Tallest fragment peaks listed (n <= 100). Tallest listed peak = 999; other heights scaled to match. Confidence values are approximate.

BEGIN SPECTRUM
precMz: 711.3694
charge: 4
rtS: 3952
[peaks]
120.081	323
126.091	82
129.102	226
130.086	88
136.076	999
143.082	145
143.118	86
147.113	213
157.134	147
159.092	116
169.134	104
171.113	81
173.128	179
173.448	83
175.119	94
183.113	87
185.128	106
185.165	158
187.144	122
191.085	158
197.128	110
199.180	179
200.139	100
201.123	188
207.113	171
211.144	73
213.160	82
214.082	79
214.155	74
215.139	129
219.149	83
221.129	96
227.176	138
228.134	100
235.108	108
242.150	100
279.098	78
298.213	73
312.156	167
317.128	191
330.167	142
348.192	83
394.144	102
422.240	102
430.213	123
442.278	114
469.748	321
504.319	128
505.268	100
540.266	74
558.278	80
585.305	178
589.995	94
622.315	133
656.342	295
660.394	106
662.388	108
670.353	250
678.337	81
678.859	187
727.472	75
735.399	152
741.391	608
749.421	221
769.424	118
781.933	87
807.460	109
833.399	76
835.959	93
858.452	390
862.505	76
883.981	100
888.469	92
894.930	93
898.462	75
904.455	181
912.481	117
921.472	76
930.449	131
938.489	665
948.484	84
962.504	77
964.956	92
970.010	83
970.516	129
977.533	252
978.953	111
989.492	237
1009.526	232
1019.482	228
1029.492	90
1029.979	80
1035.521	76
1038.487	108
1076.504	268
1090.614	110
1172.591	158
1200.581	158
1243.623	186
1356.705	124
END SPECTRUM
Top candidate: AIREAEAYDGPSLIIAYAPC(+57.02)INHGIK
Chance of being right: 50%
Runners-up: AIREAEAYDGPSLIIAYAPC(+57.02)INHGLK, 50%
The I/L forms fit the peaks equally well.
Neutral mass: 2841.448 Da
Peak annotations under the best match:
* 129.102 = y(1)-H2O
* 130.086 = y(1)-NH3
* 136.076 = Y immonium
* 147.113 = y(1)
* 157.134 = a(2)
* 185.128 = b(2)
* 298.213 = int. IIA
* 348.192 = int. IAY
* 469.748 = y(8)++
* 505.268 = y(9)++
* 622.315 = y(11)++
* 670.353 = b(6)
* 678.337 = b(13)-H2O++
* 678.859 = y(12)++
* 735.399 = y(13)++
* 741.391 = b(7)
* 883.981 = y(16)++
* 904.455 = b(8)
* 938.489 = y(8)
* 970.010 = y(18)++
* 970.516 = y(18)++ 13C
* 1009.526 = y(9)
* 1019.482 = b(9)
* 1076.504 = b(10)
* 1172.591 = y(10)
* 1243.623 = y(11)
* 1356.705 = y(12)
Probable second peptide in the scan: LSEIDLSGTPFLK [z=2] - b(2) 201.123, b(3) 330.167, y(4) 504.319, b(5) 558.278, y(6) 662.388, y(7) 749.421, y(8) 862.505, y(9) 977.533, y(10) 1090.614

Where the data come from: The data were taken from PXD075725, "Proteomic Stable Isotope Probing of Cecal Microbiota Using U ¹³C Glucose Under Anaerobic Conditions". Proteomic stable isotope probing was used to identify active members of mouse cecal microbiota that assimilate carbon from glucose. Cecal microbiota were incubated anaerobically in deoxygenated M9 medium with 100% U-13C glucose, and proteins were analysed by metaproteomics to measure 13C incorporation. Recorded for this sample: organism: mouse cecal microbiota; treatment: 100% U-13C glucose labelling; medium: deoxygenated M9 medium with 0.3 g/L sodium thioglycolate; setting: anaerobic incubation. The proteins had been digested by trypsin. The instrument in this experiment was Orbitrap Fusion Lumos; ions were fragmented by HCD.